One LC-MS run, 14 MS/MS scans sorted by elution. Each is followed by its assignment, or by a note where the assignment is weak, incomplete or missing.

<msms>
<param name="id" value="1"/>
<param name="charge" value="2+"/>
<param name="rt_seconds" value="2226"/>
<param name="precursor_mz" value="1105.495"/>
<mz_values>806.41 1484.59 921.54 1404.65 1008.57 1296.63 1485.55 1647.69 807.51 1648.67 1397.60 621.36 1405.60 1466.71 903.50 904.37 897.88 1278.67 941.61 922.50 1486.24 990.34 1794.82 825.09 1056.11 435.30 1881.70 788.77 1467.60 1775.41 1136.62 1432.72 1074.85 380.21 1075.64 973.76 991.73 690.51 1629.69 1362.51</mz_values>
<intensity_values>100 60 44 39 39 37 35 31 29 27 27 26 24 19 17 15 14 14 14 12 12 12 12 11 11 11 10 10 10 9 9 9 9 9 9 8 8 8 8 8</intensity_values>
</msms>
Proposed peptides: {"VGATSFYSTC[+57.0215]QSN[+0.9840]GKWSNSK": "very strong"}
Modifications: carbamidomethylation on C10 and deamidation on N13; Observed mass: 2208.975 Da
Matched peaks: y4 (435.30), y5 (621.36), y12-H2O 2+ (690.51), y7 (806.41), y7 isotope (807.51), y15 2+ (897.88), y8-H2O (903.50), y8 (921.54), y8 isotope (922.50), y16 2+ (941.61), y9 (1008.57), y19 2+ (1056.11), y10 (1136.62), y11-H2O (1278.67), y11 (1296.63), y12 (1397.60), b13 (1404.65), b13 isotope (1405.60), y13-H2O (1466.71), y13-H2O isotope (1467.60), y13 (1484.59), y13 isotope (1485.55), y14-H2O (1629.69), y14 (1647.69), y14 isotope (1648.67), y15 (1794.82)

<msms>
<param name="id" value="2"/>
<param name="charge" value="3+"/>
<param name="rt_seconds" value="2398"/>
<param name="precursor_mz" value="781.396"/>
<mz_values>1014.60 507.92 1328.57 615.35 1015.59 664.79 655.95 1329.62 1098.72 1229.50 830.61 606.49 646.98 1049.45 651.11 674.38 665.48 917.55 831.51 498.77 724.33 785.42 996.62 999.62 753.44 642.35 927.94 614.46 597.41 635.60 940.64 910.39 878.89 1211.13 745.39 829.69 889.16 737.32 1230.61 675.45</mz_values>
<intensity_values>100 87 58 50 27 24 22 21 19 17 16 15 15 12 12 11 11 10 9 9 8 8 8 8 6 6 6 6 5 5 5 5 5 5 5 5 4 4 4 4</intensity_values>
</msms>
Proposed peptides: {"VTTVAS[+27.9949]HTSDSDVPSGVTEVVVK": "very weak", "[+27.9949]-VTTVASHTSDSDVPSGVTEVVVK": "very weak", "VTT[+27.9949]VASHTSDSDVPSGVTEVVVK": "very weak", "VT[+27.9949]TVASHTSDSDVPSGVTEVVVK": "very weak"}
Same sequence; the site is what is uncertain.
Observed mass: 2341.166 Da
Matched peaks for the first candidate: y10 2+ (507.92), b13-H2O 2+ (655.95), b13 2+ (664.79), y6 (674.38), y6 isotope (675.45), b7 (724.33), b16 2+ (785.42), y8 (830.61), y8 isotope (831.51), y17 2+ (878.89), y9 (917.55), y10-H2O (996.62), b20 2+ (999.62), y10 (1014.60), y10 isotope (1015.59), b21 2+ (1049.45), b22 2+ (1098.72), b12 (1229.50), b12 isotope (1230.61), b13 (1328.57), b13 isotope (1329.62)

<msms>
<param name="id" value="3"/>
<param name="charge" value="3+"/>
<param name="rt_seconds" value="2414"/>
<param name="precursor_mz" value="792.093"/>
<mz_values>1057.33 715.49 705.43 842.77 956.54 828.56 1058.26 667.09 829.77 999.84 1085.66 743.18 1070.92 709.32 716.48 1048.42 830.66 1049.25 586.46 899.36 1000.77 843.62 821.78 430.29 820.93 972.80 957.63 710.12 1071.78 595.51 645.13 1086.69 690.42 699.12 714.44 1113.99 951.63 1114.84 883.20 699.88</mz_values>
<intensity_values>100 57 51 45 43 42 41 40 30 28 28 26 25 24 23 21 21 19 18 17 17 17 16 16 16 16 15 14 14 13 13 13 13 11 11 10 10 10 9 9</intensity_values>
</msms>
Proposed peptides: {"FLDSNIKFSHVEKLGNNPVSK isolated at M+1": "weak", "FLDSNIKFSHVEKLGNN[+0.9840]PVSK": "very weak", "FLDSNIKFSHVEKLGN[+0.9840]NPVSK": "very weak"}
Either deamidation, or the instrument picked a heavier isotope.
Observed mass: 2373.257 Da (M+1 peak)
Matched peaks for the first candidate: y4 (430.29), b10-H2O 2+ (586.46), b10 2+ (595.51), b11 2+ (645.13), y18 3+ (667.09), b6 (690.42), b12 2+ (709.32), b19 3+ (714.44), y7 (715.49), y7 isotope (716.48), b20 3+ or y20 3+ (743.18), y8 (828.56), y15 2+ (842.77), y16 2+ (899.36), y9 (956.54), y9 isotope (957.63), b17 2+ (972.80), y18 2+ (999.84), y19 2+ (1057.33), b19 2+ (1070.92), y10 (1085.66), y10 isotope (1086.69), y20 2+ or b20 2+ (1113.99)

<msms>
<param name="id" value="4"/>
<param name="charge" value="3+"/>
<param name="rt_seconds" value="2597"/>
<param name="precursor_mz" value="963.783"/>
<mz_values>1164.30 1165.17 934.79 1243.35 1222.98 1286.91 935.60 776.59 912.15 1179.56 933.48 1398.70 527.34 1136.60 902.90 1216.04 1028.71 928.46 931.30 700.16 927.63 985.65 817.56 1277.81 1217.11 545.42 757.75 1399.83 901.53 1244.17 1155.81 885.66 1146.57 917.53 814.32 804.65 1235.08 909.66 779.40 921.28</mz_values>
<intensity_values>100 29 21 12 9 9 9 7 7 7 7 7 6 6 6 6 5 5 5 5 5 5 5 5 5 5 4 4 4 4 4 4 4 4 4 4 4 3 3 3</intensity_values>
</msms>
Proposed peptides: {"TSESGTPSSSTPQEN[+0.9840]TISGYSLLTC[+57.0215]KR": "moderate", "TSESGTPSSSTPQ[+0.9840]ENTISGYSLLTC[+57.0215]KR": "very weak"}
Same sequence; the site is what is uncertain.
Observed mass: 2888.327 Da
Matched peaks for the first candidate: b10 (921.28), y16 2+ (934.79), y18 2+ (1028.71), y21 2+ (1164.30), y23 2+ (1243.35), y24 2+ (1286.91), y12 (1398.70), y12 isotope (1399.83)

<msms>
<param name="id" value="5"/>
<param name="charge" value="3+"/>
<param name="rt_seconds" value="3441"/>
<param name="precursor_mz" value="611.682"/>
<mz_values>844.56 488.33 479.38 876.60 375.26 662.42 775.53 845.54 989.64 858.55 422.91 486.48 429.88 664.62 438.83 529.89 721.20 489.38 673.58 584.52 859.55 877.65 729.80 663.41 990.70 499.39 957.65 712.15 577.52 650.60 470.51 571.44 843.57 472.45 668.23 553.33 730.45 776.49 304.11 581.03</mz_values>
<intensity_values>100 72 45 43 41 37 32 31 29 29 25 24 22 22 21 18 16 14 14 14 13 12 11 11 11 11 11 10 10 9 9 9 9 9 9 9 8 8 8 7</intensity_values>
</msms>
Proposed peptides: {"KLWAYLTINQ[+0.9840]LLAER": "moderate", "KLWAYLTIN[+0.9840]QLLAER": "very weak"}
Same sequence; the site is what is uncertain.
Observed mass: 1832.024 Da
Matched peaks for the first candidate: y2 (304.11), y3 (375.26), y7 2+ (422.91), b7-H2O 2+ (429.88), b7 2+ (438.83), y8 2+ (479.38), b8-H2O 2+ (486.48), y4 (488.33), y4 isotope (489.38), b4 (499.39), y9 2+ (529.89), y10-H2O 2+ (577.52), b5 (662.42), b5 isotope (663.41), b11-H2O 2+ (664.62), y11 2+ (668.23), b11 2+ (673.58), b12-H2O 2+ (721.20), y6 (730.45), b6 (775.53), b6 isotope (776.49), y7 (844.56), y7 isotope (845.54), b7-H2O (858.55), b7-H2O isotope (859.55), b7 (876.60), b7 isotope (877.65), y8 (957.65), b8 (989.64), b8 isotope (990.70)

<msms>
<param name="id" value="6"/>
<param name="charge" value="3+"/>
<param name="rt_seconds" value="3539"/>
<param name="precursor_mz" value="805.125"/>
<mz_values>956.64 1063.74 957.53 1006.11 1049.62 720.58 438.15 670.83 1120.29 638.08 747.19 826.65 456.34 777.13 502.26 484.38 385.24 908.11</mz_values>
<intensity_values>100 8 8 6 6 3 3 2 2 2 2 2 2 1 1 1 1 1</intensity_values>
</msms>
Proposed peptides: {"SSLS[+27.9949]VPYVIVPLKTGLQEVEVK": "very weak", "S[+27.9949]SLSVPYVIVPLKTGLQEVEVK": "very weak", "SS[+27.9949]LSVPYVIVPLKTGLQEVEVK": "very weak"}
Same sequence; the site is what is uncertain.
Observed mass: 2412.353 Da
Matched peaks for the first candidate: b5 (502.26), y17 3+ (638.08), y12 2+ (670.83), y13 2+ (720.58), y17 2+ (956.64), y18 2+ (1006.11), y19 2+ (1063.74), y20 2+ (1120.29)

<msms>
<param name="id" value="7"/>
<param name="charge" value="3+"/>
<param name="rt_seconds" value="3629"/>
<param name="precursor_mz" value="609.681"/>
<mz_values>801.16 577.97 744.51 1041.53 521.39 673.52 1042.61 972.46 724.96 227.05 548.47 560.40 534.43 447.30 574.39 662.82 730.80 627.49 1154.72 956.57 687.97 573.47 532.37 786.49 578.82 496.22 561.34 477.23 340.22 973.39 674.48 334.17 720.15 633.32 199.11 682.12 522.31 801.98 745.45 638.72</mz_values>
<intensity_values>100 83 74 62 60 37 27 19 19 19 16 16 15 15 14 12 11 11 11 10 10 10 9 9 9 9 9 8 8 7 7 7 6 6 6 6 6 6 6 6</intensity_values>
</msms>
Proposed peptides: {"LLIYAVLPT[-18.0106]GDVIGDSAK": "very weak", "LLIYAVLPTGD[-18.0106]VIGDSAK": "very weak"}
Same sequence; the site is what is uncertain.
Observed mass: 1826.021 Da
Matched peaks for the first candidate: a2 (199.11), b2 (227.05), b3 (340.22), y5 (477.23), y11 2+ (521.39), b5 (574.39), y12 2+ (577.97), y13 2+ (627.49), y14 2+ (662.82), b6 (673.52), b6 isotope (674.48), y15 2+ (744.51), b7 (786.49), y16 2+ (801.16), y11 (1041.53), y11 isotope (1042.61), y12 (1154.72)

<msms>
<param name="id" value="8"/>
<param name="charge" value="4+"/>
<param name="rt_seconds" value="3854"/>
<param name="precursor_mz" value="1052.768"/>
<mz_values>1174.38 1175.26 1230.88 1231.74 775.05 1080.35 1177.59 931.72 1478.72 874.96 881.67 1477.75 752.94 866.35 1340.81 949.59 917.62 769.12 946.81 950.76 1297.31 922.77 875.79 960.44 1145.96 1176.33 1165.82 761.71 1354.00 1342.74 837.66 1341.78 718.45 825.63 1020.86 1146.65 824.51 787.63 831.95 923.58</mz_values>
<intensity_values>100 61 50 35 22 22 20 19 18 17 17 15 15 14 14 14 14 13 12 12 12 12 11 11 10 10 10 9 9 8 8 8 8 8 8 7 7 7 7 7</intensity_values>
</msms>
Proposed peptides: {"LKHLIVTPSGC[+57.0215]GEQN[-17.0265]MIGMTPTVIAVHYLDETEQWEK": "very weak", "LKHLIVTPSGC[+57.0215]GEQ[-17.0265]NMIGMTPTVIAVHYLDETEQWEK": "very weak"}
Same sequence; the site is what is uncertain.
Observed mass: 4207.043 Da
Matched peaks for the first candidate: b7-H2O (787.63), y13 2+ (824.51), b16 2+ (874.96), b17 2+ (931.72), y7 (949.59), b18 2+ (960.44), y18 2+ (1080.35), y19 2+ (1145.96), y20 2+ (1174.38), y9 (1177.59), y21 2+ (1230.88), y10 (1340.81), y10 isotope (1341.78), y11 (1477.75)

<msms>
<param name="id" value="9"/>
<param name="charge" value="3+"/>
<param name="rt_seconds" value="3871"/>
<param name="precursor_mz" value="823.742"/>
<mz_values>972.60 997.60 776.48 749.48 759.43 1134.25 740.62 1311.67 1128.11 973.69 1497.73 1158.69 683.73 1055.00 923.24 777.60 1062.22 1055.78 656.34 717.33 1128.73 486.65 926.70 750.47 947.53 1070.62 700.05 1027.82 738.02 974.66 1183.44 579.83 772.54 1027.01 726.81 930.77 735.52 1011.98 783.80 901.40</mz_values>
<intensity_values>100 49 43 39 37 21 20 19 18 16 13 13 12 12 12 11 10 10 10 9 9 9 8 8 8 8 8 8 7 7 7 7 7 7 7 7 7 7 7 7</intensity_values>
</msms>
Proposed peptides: {"TIDQM[+15.9949]LNSELQWPVPDIYLR with a sodium ion in place of a proton (+21.982 Da) (unlocalised)": "weak"}
Observed mass: 2468.204 Da
Matched peaks: y9 2+ (579.83), b11 2+ (656.34), b12-H2O 2+ (740.62), b12 2+ (749.48), y6-NH3 (759.43), y6 (776.48), y6 isotope (777.60), y8 (972.60), y8 isotope (973.69), b9 (1070.62), y18 2+ (1128.11), y9 (1158.69), b10 (1183.44), b11 (1311.67), b12 (1497.73)

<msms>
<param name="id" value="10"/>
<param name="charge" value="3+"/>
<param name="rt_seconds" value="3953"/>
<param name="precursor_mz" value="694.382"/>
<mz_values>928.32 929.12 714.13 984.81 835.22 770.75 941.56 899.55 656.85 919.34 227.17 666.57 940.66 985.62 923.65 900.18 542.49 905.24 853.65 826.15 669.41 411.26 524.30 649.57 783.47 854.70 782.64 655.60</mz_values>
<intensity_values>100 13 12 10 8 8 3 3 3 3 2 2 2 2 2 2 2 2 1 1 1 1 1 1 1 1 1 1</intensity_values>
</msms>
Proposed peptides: {"ILGEELGFAS[+27.9949]LHDLQLLGK": "very weak"}
Observed mass: 2080.124 Da
Matched peaks: b2 (227.17), y18 3+ (656.85), y13 2+ (714.13), y14 2+ (770.75), y15 2+ (835.22), y16 2+ (899.55), y17-H2O 2+ (919.34), y17 2+ (928.32), y18 2+ (984.81)

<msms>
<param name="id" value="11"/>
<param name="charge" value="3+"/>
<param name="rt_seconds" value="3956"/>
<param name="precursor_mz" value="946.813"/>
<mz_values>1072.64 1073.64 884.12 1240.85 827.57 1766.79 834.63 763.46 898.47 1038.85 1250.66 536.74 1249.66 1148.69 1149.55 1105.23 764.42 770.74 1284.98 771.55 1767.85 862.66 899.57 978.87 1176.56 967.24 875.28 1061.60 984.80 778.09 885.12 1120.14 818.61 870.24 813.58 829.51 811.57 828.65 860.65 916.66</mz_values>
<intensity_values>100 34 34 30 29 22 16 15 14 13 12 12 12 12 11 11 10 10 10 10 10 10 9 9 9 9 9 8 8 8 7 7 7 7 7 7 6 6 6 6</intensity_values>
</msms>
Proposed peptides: {"VVS[+27.9949]MDENFHPLNELIPLVYIQDPK": "very weak", "[+27.9949]-VVSMDENFHPLNELIPLVYIQDPK": "very weak"}
Same sequence; the site is what is uncertain.
Observed mass: 2837.417 Da
Matched peaks for the first candidate: y9 2+ (536.74), y6 (763.46), b13 2+ (770.74), b14-H2O 2+ (818.61), b14 2+ (827.57), y7 (862.66), b15 2+ (884.12), b18 2+ (1038.85), y9 (1072.64), y9 isotope (1073.64), b19 2+ (1120.14), b20 2+ (1176.56), b21 2+ (1240.85), b15 (1766.79), b15 isotope (1767.85)

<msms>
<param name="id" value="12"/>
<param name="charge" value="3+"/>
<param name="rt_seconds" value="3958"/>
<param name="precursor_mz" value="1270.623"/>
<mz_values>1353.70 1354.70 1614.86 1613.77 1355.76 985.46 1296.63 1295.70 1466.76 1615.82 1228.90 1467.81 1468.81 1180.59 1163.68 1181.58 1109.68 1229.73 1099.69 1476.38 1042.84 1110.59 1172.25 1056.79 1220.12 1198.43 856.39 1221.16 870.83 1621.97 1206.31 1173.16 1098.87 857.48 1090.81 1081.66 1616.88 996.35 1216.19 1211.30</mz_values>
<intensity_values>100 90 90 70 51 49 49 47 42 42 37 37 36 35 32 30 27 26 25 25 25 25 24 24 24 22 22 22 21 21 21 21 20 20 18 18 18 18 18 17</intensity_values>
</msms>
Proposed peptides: {"FATTFYQHLADSKN[+0.9840]DNDNIFLSPLSISTAFAMTK": "weak", "FATTFYQHLADSKNDNDNIFLSPLSISTAFAMTK isolated at M+1": "very weak", "FATTFYQHLADSKNDN[+0.9840]DNIFLSPLSISTAFAMTK": "very weak", "FATTFYQ[+0.9840]HLADSKNDNDNIFLSPLSISTAFAMTK": "very weak"}
Observed mass: 3808.847 Da
Matched peaks for the first candidate: y8 (856.39), b15 2+ (870.83), b17 2+ (985.46), b8 (996.35), y10 (1056.79), y29 3+ or a9 (1081.66), b19 2+ (1098.87), b9 (1109.68), b10 (1180.59), b10 isotope (1181.58), b21-H2O 2+ (1220.12), b21 2+ (1228.90), b11 (1295.70), y13 (1353.70), y13 isotope (1354.70), y14 (1466.76), y14 isotope (1467.81), y27 2+ (1476.38), y15 (1613.77), y29 2+ (1621.97)

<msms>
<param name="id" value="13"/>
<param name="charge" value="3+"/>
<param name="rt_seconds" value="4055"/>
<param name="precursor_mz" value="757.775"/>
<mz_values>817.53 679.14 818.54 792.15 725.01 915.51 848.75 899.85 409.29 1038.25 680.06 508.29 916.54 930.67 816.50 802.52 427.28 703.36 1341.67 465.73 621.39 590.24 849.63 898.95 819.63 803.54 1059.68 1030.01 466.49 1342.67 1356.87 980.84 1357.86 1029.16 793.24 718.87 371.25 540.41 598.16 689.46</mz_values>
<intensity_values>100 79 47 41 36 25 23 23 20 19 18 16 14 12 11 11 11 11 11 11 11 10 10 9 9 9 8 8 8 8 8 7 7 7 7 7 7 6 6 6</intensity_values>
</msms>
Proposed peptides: {"VPS[+27.9949]YTLILPSLELPVLHVPR": "moderate", "[+27.9949]-VPSYTLILPSLELPVLHVPR": "very weak"}
Same sequence; the site is what is uncertain.
Observed mass: 2270.303 Da
Matched peaks for the first candidate: y3 (371.25), y7 2+ (409.29), y8 2+ (465.73), y4 (508.29), y5 (621.39), y12 2+ (679.14), b6 (689.46), y6-NH3 (703.36), y19 3+ (725.01), y14 2+ (792.15), b7 (802.52), y7 (817.53), y7 isotope (818.54), y15 2+ (848.75), y16 2+ (898.95), b8 (915.51), b8 isotope (916.54), y8 (930.67), y17 2+ (980.84), y18-H2O 2+ (1029.16), y18 2+ (1038.25), y9 (1059.68), b12 (1341.67), b12 isotope (1342.67), y12 (1356.87), y12 isotope (1357.86)

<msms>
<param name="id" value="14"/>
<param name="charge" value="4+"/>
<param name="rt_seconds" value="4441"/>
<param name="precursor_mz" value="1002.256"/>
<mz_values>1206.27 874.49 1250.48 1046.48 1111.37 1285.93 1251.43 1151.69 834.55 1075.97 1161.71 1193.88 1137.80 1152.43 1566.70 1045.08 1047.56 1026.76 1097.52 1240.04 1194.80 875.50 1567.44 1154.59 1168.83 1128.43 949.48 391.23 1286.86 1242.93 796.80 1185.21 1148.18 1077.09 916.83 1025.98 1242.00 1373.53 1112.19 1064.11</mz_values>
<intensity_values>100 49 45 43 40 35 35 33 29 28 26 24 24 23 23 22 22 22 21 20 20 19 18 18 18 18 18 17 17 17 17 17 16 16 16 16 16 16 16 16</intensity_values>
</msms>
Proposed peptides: {"GIEILNQVQESLPELSN[+0.9840]HASILIMLTDGDPTEGVTDR": "very weak", "GIEILN[+0.9840]QVQESLPELSNHASILIMLTDGDPTEGVTDR": "very weak", "GIEILNQVQ[+0.9840]ESLPELSNHASILIMLTDGDPTEGVTDR": "very weak", "GIEILNQ[+0.9840]VQESLPELSNHASILIMLTDGDPTEGVTDR": "very weak"}
Same sequence; the site is what is uncertain.
Observed mass: 4004.995 Da
Matched peaks for the first candidate: y3 (391.23), y8 (874.49), y8 isotope (875.50), y10 (1046.48), y10 isotope (1047.56), y21 2+ or b21-H2O 2+ (1128.43), b21 2+ (1137.80), y11 (1161.71), b22-H2O 2+ (1185.21), b23-H2O 2+ (1242.00), b23 2+ (1250.48), b29 2+ (1566.70)

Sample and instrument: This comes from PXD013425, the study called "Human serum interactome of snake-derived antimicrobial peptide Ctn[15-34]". The sample originates from Homo sapiens. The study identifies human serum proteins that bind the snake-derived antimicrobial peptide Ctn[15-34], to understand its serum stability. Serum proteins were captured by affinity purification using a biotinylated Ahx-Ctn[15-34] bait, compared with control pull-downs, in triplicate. The proteins were cleaved with trypsin. The peptide ions were fragmented by CID; the mass spectrometer was LTQ Orbitrap Velos. Expect fragment mass errors of up to 0.5 m/z.